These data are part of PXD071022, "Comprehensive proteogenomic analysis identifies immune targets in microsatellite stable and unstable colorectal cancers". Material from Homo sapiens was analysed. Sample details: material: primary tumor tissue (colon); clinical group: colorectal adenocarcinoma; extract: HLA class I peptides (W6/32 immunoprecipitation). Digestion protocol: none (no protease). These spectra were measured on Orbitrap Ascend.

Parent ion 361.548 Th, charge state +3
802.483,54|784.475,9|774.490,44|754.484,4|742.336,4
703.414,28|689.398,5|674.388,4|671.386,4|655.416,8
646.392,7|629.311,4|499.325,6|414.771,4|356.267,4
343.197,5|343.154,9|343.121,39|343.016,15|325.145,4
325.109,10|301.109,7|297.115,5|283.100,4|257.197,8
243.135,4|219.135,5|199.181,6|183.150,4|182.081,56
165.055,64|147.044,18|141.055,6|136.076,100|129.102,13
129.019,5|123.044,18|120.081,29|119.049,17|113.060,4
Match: KKIEFGVVY
Reliability: very strong
Other possibilities: none
Modifications: none
Elemental formula: C53H83N11O13
Share of listed intensity explained: 56%
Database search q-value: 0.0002
Protein match: Inositol monophosphatase 1 (IMPA1, P29218)
Location: 115-123
Taxon: Homo sapiens
Observed mass: 1081.622 Da
Order taken from the database: I3-E4
Peaks accounted for:
- 136.076: imm(Y)
- 182.081: y(1)
- 802.483: b(7)
- 774.490: a(7)
- 120.081: imm(F)
- 703.414: b(6)
- 129.102: b(2) 2+
- 784.475: b(7)-H2O
- 257.197: b(2)
- 646.392: b(5)
- 499.325: b(4)
- 243.135: internal IE